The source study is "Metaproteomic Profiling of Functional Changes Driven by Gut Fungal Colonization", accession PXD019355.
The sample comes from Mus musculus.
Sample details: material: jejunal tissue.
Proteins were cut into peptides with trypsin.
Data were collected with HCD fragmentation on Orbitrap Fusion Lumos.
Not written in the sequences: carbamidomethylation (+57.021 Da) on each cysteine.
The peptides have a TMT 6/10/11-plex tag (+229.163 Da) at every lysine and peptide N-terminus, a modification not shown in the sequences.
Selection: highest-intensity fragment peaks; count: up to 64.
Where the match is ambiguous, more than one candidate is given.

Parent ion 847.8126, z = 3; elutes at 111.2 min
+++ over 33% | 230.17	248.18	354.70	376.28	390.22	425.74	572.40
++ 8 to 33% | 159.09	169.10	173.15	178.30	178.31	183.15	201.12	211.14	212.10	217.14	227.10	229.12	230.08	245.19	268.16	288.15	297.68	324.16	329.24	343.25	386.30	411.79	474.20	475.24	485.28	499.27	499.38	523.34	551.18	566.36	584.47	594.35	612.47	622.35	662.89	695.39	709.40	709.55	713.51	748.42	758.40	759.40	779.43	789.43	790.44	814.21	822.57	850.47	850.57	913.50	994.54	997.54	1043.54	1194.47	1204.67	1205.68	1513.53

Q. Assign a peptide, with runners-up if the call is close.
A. LNHNAAFVQIPIGLEGDFK
Conf.: 99%

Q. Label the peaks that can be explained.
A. intact tag (230.17), b5(2+) (390.22), b6(2+) (425.74), y1 (376.28), b4(2+) (354.70), b5 (779.43), y2 (523.34), y4 (695.39), y9 isotope (1205.68), b1 (343.25), b7 (997.54), b3(2+) (297.68), int. PIG (268.16), y9 (1204.67), y7 (994.54), b7(2+) (499.27), b6 (850.47), b3 (594.35), a3 (566.36)